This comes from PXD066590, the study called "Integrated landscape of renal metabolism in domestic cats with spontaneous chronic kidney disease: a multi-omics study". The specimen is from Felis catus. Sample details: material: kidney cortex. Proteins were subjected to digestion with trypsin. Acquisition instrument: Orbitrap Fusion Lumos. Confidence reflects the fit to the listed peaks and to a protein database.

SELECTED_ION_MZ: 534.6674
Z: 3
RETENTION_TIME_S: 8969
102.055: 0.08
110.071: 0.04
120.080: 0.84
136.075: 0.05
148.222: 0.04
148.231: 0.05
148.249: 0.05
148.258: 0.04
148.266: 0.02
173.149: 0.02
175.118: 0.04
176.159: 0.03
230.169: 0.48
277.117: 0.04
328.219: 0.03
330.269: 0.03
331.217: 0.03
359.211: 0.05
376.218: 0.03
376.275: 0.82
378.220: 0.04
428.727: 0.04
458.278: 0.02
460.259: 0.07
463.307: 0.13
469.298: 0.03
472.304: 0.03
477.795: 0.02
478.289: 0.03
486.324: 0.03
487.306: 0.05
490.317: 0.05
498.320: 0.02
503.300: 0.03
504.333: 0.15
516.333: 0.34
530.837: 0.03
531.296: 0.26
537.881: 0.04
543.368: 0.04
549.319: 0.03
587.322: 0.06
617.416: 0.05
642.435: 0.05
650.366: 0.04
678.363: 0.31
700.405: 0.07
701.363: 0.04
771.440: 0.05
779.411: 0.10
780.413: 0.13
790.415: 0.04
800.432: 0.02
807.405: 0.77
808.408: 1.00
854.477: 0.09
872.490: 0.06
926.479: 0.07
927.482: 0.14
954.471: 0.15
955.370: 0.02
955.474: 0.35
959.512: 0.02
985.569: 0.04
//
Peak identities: 376.28 is y1 +K[TMT6plex], 504.33 is y2 +Q, 617.42 is y3 +I, 587.32 is b3 +[TMT6plex]-LED, 700.41 is b4 +L, 771.44 is b5 +A, 872.49 is b6 +T, 985.57 is b7 +L, 486.32 is y2-H2O, 487.31 is y2-NH3, 854.48 is b6-H2O, 102.06 is Imm-E, 230.17 is intact tag
Candidate: [TMT6plex]-LEDLATLIQK[TMT6plex]
ID confidence: high
PTMs: a TMT 6/10/11-plex tag on the N-terminus and a TMT 6/10/11-plex tag on K10
Formula: C67[13C]8H130N14[15N]2O21
Calculated monoisotopic mass: 1600.9806 Da
Error: -0.1 ppm
Bond coverage: 7 of 9
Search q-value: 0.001
Species: Felis catus